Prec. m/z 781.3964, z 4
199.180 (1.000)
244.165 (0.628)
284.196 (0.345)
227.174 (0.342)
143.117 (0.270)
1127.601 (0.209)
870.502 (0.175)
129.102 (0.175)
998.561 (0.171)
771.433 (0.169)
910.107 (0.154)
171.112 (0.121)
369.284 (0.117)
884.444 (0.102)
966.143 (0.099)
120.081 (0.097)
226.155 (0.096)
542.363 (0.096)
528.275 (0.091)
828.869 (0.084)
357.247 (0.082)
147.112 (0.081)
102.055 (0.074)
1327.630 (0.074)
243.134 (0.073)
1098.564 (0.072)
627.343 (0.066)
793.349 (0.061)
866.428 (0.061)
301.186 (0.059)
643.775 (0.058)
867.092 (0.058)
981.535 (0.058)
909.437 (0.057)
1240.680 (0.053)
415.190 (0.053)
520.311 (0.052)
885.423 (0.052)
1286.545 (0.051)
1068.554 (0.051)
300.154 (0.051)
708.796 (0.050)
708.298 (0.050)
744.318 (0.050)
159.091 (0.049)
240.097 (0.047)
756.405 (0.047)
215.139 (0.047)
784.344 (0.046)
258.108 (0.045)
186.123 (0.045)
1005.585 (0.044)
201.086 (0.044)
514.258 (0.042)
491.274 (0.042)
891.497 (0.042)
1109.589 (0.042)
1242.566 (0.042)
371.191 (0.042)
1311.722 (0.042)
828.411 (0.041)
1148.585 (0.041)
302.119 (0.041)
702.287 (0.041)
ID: LLGIEDADTPSRDDLAEALEQVNDGKIPK
Match confidence: 0.90
Modified residues: none; Chemical formula: C133H220N36O50; Monoisotopic mass: 3121.5779 Da; Precursor mass error: -6.8 ppm; Bond coverage: 16 of 28; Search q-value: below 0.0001
Peak assignments:
199.18: a2
244.17: y2
284.20: b3
227.17: b2
143.12: int. LG-CO
1127.60: y10
870.50: y8
129.10: y1-H2O
998.56: y9
771.43: y7
171.11: int. LG
966.14: y27+++
226.16: y2-H2O
542.36: y5
357.25: y3
147.11: y1
102.06: E immonium
243.13: int. IE
866.43: y24+++
981.54: y9-NH3
909.44: y25+++
1240.68: y11
415.19: int. NDGK
300.15: int. GIE
240.10: int. EQ-H2O
756.41: y14++
215.14: int. IE-CO
258.11: int. EQ
186.12: int. GK
201.09: int. AE
491.27: y9-NH3++
1109.59: y10-H2O
371.19: int. LEQ
1311.72: y12
1148.59: y21++

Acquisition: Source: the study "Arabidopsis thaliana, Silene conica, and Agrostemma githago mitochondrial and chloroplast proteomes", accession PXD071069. Sample details: organism: Arabidopsis thaliana; strain: Col-0; material: purified chloroplasts from rosette leaves; time: about 9 weeks after sowing; medium: potting mix, short day (10 h light); extract: PreOmics iST lysis, S-trap tryptic digest. The digesting enzyme was trypsin. Instrument = Q Exactive HF; fragmentation = HCD.